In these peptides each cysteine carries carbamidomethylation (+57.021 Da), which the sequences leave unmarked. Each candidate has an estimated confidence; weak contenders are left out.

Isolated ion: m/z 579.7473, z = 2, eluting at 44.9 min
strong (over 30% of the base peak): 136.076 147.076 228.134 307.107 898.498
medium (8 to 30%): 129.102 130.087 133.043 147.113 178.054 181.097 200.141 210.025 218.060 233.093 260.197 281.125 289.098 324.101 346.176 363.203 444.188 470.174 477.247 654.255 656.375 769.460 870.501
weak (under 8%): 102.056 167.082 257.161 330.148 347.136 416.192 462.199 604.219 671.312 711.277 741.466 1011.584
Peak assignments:
  147.076 y2 +GA
  307.107 y3 +C
  470.174 y4 +Y
  654.255 y6 +PS
  711.277 y7 +G
  228.134 b3 +GGL
  289.098 y3-H2O
  671.312 b8-H2O
  200.141 a3
  218.060 internal CG
  324.101 internal YC
  133.043 imm C(cam)
  136.076 imm Y
Candidate: GGLYGGPSYCGA (prob. 99%)
Monoisotopic mass: 1157.4812 Da
Precursor error: -1.0 ppm
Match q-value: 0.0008
Termini: one end was not made by the enzyme

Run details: Protein cleavage by trypsin. MS/MS on Q Exactive, fragmentation by HCD.